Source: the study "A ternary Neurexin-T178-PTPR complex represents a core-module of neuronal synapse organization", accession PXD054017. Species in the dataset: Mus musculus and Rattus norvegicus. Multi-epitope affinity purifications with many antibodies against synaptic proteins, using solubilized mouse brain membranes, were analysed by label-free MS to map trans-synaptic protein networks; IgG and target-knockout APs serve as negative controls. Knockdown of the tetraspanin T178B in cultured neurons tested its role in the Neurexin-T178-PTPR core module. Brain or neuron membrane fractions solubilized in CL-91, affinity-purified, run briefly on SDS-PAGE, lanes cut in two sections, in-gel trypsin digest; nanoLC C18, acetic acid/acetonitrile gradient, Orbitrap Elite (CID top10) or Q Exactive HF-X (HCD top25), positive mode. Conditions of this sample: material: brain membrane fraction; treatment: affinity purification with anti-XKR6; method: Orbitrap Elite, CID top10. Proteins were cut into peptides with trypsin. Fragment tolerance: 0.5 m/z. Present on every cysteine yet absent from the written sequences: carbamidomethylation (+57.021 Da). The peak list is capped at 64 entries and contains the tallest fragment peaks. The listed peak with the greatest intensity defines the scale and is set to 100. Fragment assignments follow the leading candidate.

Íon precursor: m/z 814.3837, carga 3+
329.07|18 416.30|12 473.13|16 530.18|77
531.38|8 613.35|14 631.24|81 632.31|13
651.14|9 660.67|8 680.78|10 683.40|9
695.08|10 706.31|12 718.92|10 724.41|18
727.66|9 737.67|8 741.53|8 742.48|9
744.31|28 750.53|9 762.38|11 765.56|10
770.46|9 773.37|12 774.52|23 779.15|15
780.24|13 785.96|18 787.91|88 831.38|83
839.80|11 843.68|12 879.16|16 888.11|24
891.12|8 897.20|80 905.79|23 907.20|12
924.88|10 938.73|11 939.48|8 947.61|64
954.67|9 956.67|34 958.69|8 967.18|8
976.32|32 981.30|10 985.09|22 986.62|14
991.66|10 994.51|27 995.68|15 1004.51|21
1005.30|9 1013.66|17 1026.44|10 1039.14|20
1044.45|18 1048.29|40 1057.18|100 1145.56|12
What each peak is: 329.07 y3 +PGR, 473.13 y5 +GS, 530.18 y6 +G, 631.24 y7 +T, 744.31 y8 +L, 831.38 y9 +S, 994.51 y10 +Y, 991.66 y19^2, 1044.45 b10, 1145.56 b11 +T, 724.41 b14^2 +SSQ, 905.79 b17^2 +YSL, 956.67 b18^2 +T, 985.09 b19^2 +G, 1013.66 b20^2 +G, 1057.18 b21^2 +S, 1004.51 b20-H2O^2, 416.30 y4 or y9^2, 531.38 y6 iso1, 632.31 y7 iso1, 995.68 y10 iso1
Proposed sequence: GTLTSHCSSLTSSQYSLTGGSPGR
Conf.: 99%
Not ruled out: none
Elemental formula: C99H161N31O39S; Monoisotopic mass: 2440.1289 Da; Cleavages seen: 11 of 23; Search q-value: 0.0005; Protein's organism: Mus musculus; Observed mass: 2440.129 Da